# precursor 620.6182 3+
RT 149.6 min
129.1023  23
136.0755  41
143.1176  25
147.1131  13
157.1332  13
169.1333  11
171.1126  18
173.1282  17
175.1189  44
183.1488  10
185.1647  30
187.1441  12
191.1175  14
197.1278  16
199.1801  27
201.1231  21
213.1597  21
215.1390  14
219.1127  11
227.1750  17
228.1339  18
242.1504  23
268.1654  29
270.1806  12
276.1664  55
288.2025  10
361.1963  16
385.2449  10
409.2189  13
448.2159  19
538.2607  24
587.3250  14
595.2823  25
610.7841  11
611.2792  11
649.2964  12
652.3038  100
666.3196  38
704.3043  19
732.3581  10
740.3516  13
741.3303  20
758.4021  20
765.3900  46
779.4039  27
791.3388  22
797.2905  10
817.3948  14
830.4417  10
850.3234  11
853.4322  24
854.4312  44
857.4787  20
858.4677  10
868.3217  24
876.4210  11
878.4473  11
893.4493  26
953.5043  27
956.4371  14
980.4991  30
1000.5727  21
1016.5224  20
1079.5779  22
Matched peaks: y1 at 175.1189, y2 at 276.1664, y4 at 448.2159, y5 at 595.2823, y6 at 652.3038, y7 at 765.3900, y8 at 893.4493, b8 at 797.2905, b9 at 868.3217, y8-NH3 at 876.4210, b9-H2O at 850.3234, int. AAV at 242.1504, imm(Y) at 136.0755
Candidate: SSDTDGYAAVQIGFGDTR [almost certain]
Mods: none; Formula: C78H118N22O31; Calculated monoisotopic mass: 1858.8333 Da; Precursor error: -0.3 ppm; Matched intensity: 32%; Bonds covered: 9 of 17; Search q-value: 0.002; Precursor neutral mass: 1858.833 Da; Order not shown by the fragments: S1-A8, G15-D16
Likely interfering peptide: ILTHLSGEEVLQEAYR, charge 3, m/z 620.00; its peaks: b2 at 227.1750, y3 at 409.2189, y4 at 538.2607, y5 at 666.3196, y6 at 779.4039, b9 at 980.4991, b10 at 1079.5779

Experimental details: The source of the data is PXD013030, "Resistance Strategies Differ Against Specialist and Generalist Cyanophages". Conditions of this sample: organism: Synechococcus; treatment: cyanophage infection. Enzymatic digestion was performed using trypsin. Fragmentation: HCD; instrument: Q Exactive.